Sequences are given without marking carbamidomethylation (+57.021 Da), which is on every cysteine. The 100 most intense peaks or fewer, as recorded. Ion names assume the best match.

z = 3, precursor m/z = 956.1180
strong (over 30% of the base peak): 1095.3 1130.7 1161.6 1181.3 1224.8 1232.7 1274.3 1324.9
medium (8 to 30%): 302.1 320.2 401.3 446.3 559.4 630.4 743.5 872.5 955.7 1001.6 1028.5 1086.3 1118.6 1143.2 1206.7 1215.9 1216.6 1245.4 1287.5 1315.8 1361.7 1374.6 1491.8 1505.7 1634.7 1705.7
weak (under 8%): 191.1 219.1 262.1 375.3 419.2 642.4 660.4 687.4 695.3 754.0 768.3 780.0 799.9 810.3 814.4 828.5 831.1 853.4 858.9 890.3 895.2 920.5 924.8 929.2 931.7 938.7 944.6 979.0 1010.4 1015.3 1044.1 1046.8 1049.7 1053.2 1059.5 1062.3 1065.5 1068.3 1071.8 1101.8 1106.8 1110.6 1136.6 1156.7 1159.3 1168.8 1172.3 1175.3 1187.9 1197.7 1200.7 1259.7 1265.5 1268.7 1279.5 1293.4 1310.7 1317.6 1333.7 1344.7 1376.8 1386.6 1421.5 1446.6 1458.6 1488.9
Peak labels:
191.1 → a2
219.1 → b2
262.1 → y2
302.1 → b3-H2O
320.2 → b3
375.3 → y3
401.3 → b4-H2O
419.2 → b4
446.3 → y4
559.4 → y5
630.4 → y6
743.5 → y7
853.4 → b16 2+
872.5 → y8
1001.6 → y9
1059.5 → b10
1095.3 → y19 2+
1130.7 → y20 2+
1161.6 → y10
1181.3 → y21 2+
1224.8 → y22 2+
1232.7 → y11
1274.3 → y23 2+
1315.8 → y24-H2O 2+
1324.9 → y24 2+
1344.7 → y12-NH3
1361.7 → y12
1374.6 → b13
1505.7 → b14
1634.7 → b15
1705.7 → b16
Top candidate: SMTVSTAPRQGEEMEACEELALALSR (very high)
Mods: only the fixed ones
Monoisotopic mass: 2865.3307 Da
Intensity explained: 60%
Bonds covered: 19 of 25
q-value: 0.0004
Protein: Protein MTSS 1 isoform X1 (MTSS1, A0ABM5GCM3)
Protein positions: 504-529
Observed mass: 2865.332 Da

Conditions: The sample material stems from Pogona vitticeps. Proteins were subjected to digestion with trypsin. Spectra from Orbitrap Fusion Lumos. MS2 resolution: low (0.5 m/z tolerance).